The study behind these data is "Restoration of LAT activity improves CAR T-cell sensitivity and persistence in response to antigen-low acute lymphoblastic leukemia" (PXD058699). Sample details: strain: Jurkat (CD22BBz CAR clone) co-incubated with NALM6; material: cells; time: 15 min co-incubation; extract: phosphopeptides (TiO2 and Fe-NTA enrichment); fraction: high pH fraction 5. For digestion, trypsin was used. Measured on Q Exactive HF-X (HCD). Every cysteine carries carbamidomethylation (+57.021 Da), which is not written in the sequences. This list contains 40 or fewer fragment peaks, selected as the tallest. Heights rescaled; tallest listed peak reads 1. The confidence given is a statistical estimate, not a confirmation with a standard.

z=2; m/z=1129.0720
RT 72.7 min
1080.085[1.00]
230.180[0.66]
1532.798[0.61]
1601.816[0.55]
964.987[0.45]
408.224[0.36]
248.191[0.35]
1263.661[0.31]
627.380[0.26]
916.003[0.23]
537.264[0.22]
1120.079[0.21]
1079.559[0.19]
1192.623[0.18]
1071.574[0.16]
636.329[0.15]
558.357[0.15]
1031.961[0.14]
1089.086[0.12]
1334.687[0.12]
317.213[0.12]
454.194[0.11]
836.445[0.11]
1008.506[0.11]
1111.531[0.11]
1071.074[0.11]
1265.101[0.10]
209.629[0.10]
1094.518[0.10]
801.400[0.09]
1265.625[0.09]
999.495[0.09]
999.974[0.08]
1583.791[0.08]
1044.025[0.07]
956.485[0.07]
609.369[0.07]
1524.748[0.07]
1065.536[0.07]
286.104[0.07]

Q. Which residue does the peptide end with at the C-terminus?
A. Lysine, written K.

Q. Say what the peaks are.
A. 248.191 y_2+ +PK[Label:2H(4)] | 408.224 y_3+ +C | 537.264 y_4+ +E | 636.329 y_5+ +V | 836.445 y_7+ +SL | 1192.623 y_10+ +LNE | 1263.661 y_11+ +A | 1334.687 y_12+ +A | 1532.798 y_14+ +PT | 964.987 y_17++ +PK[Label:2H(4)]S[Phospho] | 1008.506 y_18++ +S | 1044.025 y_19++ +A | 1079.559 y_20++ +A | 558.357 b_6+ | 1065.536 b_11+ | 230.180 y_2-H2O+ | 1601.816 y_15-H3PO4+ | 916.003 y_17-H3PO4++ | 999.495 y_18-H2O++ | 627.380 b_7-H3PO4+ | 956.485 b_19-H3PO4++ | 1080.085 precursor-H3PO4++ | 1120.079 precursor-H2O++ | 317.213 int SPK[Label:2H(4)]

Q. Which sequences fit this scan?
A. VAASPK[Label:2H(4)]S[Phospho]PTAALNESLVECPK[Label:2H(4)] [high]

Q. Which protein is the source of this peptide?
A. Centrosomal protein of 55 kDa (CEP55, Q53EZ4), residues 422 to 442.

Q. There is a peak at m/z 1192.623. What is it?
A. m/z 1192.623, ion y_10+, the last 10 residues (LNESLVECPK), charge 1+.